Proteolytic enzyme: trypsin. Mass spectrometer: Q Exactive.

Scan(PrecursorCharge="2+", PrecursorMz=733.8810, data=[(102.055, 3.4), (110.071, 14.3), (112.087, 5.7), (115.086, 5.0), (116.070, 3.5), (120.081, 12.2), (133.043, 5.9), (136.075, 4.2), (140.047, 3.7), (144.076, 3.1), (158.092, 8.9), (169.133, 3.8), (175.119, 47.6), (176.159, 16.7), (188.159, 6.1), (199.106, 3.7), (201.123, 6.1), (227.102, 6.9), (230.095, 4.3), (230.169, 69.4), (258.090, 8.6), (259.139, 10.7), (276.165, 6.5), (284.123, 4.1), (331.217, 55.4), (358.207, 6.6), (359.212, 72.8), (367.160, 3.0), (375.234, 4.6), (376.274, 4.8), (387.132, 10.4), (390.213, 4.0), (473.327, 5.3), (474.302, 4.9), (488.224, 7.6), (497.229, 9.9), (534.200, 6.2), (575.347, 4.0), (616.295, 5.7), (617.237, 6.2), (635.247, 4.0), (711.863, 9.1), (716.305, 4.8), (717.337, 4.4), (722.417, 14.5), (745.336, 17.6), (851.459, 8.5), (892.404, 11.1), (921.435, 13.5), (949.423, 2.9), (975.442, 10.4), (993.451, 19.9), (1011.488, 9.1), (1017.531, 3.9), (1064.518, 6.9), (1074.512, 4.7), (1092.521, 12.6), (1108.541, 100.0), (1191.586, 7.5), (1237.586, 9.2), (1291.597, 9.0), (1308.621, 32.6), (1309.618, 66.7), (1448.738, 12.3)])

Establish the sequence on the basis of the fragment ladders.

The precursor m/z of 733.8810 at charge 2+ translates to a neutral mass of 1465.747 Da.

Beginning at water plus a proton (19.018), read the y ions from the C-terminus:
y1 175.119: +156.101 = R
y2 276.165: +101.046 = T
y3 375.234: +99.069 = V
y4 474.302: +99.068 = V
y5 575.347: +101.045 = T
y6 722.417: +147.070 = F
y7 851.459: +129.042 = E
y8 1011.488: +160.029 = C(+57.02)
y9 1108.541: +97.053 = P
Beyond the last y ion, up to the whole peptide (MH+): 358.21 = E with the terminal +229.16

b ions, from the N-terminus, starting at a proton (1.007):
b1 359.212: +358.205 = E with the terminal +229.16
b3 616.295: +257.083 = a gap that could be C(+57.02) + P, or E + Q
b4 745.336: +129.041 = E
b5 892.404: +147.068 = F
b6 993.451: +101.047 = T
b7 1092.521: +99.070 = V
b8 1191.586: +99.065 = V
Final b -> MH+ less water: 257.16 = a gap that could be R + T

The peptide that matches is (tmt)-EPC(cam)EFTVVTR, with a calculated mass of 1465.744 Da.

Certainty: 99%
Peak assignments: y9 1108.54, b1 359.21, whole tag 230.17, a1 331.22, y1 175.12, b6 993.45, b4 745.34, y6 722.42, b7 1092.52, immonium F 120.08, b5 892.40, y2-NH3 259.14, b6-H2O 975.44, internal PC(cam)E 387.13, y8 1011.49, y1-NH3 158.09, internal PC(cam) 258.09, y7 851.46, b8 1191.59, a7 1064.52, y3-NH3 358.21, y2 276.17, internal PC(cam)EF 534.20, internal TV 201.12, immonium C(cam) 133.04, immonium R-NH3 112.09, b3 616.30, y4 474.30, b7-H2O 1074.51, y3 375.23, a4 717.34, internal PC(cam)-CO 230.10, y5 575.35, internal PC(cam)EFT 635.25, immonium E 102.06